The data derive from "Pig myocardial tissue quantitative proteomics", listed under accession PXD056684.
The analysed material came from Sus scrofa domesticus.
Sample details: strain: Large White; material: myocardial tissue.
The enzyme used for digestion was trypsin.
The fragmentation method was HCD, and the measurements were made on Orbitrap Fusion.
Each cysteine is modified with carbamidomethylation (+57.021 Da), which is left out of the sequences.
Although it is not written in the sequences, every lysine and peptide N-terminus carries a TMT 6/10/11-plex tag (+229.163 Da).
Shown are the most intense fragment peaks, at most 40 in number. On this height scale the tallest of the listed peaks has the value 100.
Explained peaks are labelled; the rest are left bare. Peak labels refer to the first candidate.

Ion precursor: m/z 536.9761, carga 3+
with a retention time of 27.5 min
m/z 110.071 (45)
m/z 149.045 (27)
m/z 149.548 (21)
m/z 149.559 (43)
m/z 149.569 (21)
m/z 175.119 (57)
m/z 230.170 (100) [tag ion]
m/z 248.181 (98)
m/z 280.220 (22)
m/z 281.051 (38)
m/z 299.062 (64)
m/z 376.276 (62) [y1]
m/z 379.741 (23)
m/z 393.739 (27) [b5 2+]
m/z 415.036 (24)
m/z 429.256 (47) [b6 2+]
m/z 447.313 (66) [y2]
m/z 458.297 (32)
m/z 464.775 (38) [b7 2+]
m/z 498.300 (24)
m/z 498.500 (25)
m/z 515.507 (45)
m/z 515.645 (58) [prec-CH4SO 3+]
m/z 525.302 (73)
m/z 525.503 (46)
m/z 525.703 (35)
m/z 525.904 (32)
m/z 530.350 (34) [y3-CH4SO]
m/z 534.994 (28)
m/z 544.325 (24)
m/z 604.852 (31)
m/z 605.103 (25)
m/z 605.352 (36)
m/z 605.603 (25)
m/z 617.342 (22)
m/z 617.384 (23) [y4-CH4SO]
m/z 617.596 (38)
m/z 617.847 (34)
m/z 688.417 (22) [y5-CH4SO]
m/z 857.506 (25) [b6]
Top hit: RLESAAASM[Oxidation]AK, probability 0.99
Modifications: oxidation on M9 | Molecular formula: C62[13C]8H123N17[15N]2O21S | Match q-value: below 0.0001 | Source protein: Long-chain specific acyl-CoA dehydrogenase, mitochondrial (ACADL, P79274) | Protein's organism: Sus scrofa